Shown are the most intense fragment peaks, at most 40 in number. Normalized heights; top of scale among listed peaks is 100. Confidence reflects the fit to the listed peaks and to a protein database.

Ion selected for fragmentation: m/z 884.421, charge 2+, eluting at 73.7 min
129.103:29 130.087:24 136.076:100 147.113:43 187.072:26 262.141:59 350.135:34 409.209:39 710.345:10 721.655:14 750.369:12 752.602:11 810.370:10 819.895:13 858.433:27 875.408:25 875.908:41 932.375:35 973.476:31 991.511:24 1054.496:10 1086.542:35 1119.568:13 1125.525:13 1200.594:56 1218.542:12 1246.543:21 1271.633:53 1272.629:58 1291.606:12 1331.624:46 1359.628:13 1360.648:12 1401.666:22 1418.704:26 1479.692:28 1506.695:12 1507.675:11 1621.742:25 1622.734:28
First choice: EGYFANIDINSLFDK with a sodium ion in place of a proton (+21.982 Da) (unlocalised)
Reliability: fairly confident, 90%
Protein match: PH domain-containing protein DDB_G0275795 (DDB_G0275795, Q1ZXL0)
Location: 772-786
Protein's organism: Dictyostelium discoideum
Peak identities: 147.113 y1; 262.141 y2; 409.209 y3; 973.476 y8; 1086.542 y9; 1200.594 y10; 1271.633 y11; 1418.704 y12; 819.895 y14^2; 187.072 b2; 350.135 b3; 932.375 b8; 1246.543 b11; 1359.628 b12; 1506.695 b13; 1621.742 b14; 129.103 y1-18; 130.087 y1-17; 1401.666 y12-17; 1218.542 a11; 1331.624 a12; 875.408 precursor-18^2; 875.908 precursor-17^2; 136.076 immonium Y; 1272.629 y11 13C; 1622.734 b14 13C

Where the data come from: This one is from Dictyostelium discoideum. Digested with trypsin. The spectra come from Q Exactive, and fragmentation was by HCD.